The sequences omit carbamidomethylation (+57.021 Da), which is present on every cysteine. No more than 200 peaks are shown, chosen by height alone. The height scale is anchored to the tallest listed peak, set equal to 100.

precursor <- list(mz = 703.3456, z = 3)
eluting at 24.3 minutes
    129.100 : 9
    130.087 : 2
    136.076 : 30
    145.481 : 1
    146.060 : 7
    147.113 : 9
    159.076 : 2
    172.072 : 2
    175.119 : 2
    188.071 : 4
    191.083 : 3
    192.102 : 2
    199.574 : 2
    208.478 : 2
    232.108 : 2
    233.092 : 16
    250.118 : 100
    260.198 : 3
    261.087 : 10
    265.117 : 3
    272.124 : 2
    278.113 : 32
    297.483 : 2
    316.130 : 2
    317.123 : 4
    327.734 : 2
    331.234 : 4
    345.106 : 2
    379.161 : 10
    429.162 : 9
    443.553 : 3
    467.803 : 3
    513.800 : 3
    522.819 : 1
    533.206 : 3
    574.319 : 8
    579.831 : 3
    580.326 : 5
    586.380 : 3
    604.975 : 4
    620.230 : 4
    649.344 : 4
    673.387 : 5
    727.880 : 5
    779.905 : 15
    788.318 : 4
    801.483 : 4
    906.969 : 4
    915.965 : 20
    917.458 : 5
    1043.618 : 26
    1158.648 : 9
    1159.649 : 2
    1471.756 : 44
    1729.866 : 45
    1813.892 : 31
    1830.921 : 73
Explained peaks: 147.113 = y1 +K, 260.198 = y2 +L, 331.234 = y3 +A, 574.319 = y5 +NE, 673.387 = y6 +V, 801.483 = y7 +K, 1043.618 = y9 +NK, 1158.648 = y10 +N(+0.98), 579.831 = y10^2, 779.905 = y14^2, 1729.866 = y16 +GN, 1830.921 = y17 +T, 915.965 = y17^2, 278.113 = b2 +NY, 379.161 = b3 +T, 130.087 = y1-NH3, 513.800 = y9-NH3^2, 727.880 = y13-NH3^2, 1813.892 = y17-NH3, 261.087 = b2-NH3, 620.230 = b6-NH3, 250.118 = a2, 159.076 = internal TG, 172.072 = internal GN, 265.117 = internal YT, 272.124 = internal SPS, 429.162 = internal PSEN(+0.98), 136.076 = Y immonium, 1159.649 = y10 13C
Plausible peptides:
1. NYTGNSPSEN(+0.98)NKKVNEALK (85%)
2. NYTGNSPSENN(+0.98)KKVNEALK (15%)
Modified residues: deamidation on N10
Calculated monoisotopic mass: 2107.0182 Da
Precursor error: -1.5 ppm
Share of listed intensity explained: 77%
Backbone bonds with an ion: 11 of 18
From protein: Merozoite surface protein 1 (MSP1, Q8I0U8)
Organism: Plasmodium falciparum
Neutral mass: 2107.015 Da
Order not fixed by the main ion series: N1-Y2, G4-N5, S6-E9, N11-K12, N15-E16

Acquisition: Derived from Plasmodium falciparum 3D7. The study tests how inhibiting N-myristoyltransferase with IMP-1002 during schizogony affects protein myristoylation in synchronized blood-stage Plasmodium falciparum. Parasites were metabolically labelled with the myristic acid analogue YnMyr for 11 hours (34 to 45 hours post-invasion) in the presence of IMP-1002 or DMSO. Labelled proteins were click-tagged, enriched on neutravidin and quantified label-free, with 3 biological replicates each injected 3 times. Experimental condition: strain: 3D7; material: schizont-stage parasites (saponin-lysed infected erythrocytes); treatment: vehicle (DMSO); time: 11 hours labelling, 34 to 45 hours post-invasion; medium: RPMI 1640 with Albumax II; extract: YnMyr-labelled proteins, neutravidin enriched. The proteins underwent trypsin digestion. Data were collected on Q Exactive.